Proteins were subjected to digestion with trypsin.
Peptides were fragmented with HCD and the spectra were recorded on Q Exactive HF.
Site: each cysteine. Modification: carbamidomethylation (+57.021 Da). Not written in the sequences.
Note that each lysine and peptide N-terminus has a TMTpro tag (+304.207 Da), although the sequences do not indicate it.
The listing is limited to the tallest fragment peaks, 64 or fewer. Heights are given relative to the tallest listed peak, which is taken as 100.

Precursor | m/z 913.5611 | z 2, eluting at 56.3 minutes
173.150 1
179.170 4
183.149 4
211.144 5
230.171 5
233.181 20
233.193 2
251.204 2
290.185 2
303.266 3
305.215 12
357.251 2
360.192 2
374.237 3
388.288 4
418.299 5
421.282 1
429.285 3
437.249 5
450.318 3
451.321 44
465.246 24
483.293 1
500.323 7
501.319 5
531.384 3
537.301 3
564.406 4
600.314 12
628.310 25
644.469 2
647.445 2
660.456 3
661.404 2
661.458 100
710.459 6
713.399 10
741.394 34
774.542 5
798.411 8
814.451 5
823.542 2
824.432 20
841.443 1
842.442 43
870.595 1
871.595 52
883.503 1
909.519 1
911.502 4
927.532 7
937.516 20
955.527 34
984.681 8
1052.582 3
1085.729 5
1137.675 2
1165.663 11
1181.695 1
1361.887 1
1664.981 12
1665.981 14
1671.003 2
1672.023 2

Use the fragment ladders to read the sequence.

The precursor ion (m/z 913.5611, charge 2+) has a neutral mass of 1825.108 Da.

y fragments, read from the C-terminus, starting with one water and one proton (19.018):
y1 451.321: +432.303 = K(+304.21)
y2 564.406: +113.085 = L/I
y3 661.458: +97.052 = P
y4 774.542: +113.084 = L/I
y5 871.595: +97.053 = P
y6 984.681: +113.086 = L/I
y7 1085.729: +101.048 = T
y9 1361.887: +276.158 = a gap that may be L/I + Y (this step gives no order)
What remains between the final y ion and the whole peptide (MH+)? 464.23 = C(+57.02) with the terminal +304.21

The b ions, taken from the N-terminus, build up from a proton (1.007):
b1 465.246: +464.239 = C(+57.02) with the terminal +304.21
b2 628.310: +163.064 = Y
b3 741.394: +113.084 = L/I
b4 842.442: +101.048 = T
b5 955.527: +113.085 = L/I
b6 1052.582: +97.055 = P
b7 1165.663: +113.081 = L/I
Final b -> MH+ less water: 642.44 = residues left unassigned

The matched sequence, CYLTLPLPLK, has a theoretical mass of 1825.103 Da. Telling L from I takes more than these masses.

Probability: 0.99
Identified fragments: 183.149 = int LP-CO, 211.144 = int LP, 305.215 = intact tag, 421.282 = int LPLP, 437.249 = a_1, 451.321 = y_1, 465.246 = b_1, 564.406 = y_2, 600.314 = a_2, 628.310 = b_2, 661.458 = y_3, 713.399 = a_3, 741.394 = b_3, 774.542 = y_4, 814.451 = a_4, 824.432 = b_4-H2O, 842.442 = b_4, 871.595 = y_5, 927.532 = a_5, 937.516 = b_5-H2O, 955.527 = b_5, 984.681 = y_6, 1052.582 = b_6, 1085.729 = y_7, 1137.675 = a_7, 1165.663 = b_7, 1361.887 = y_9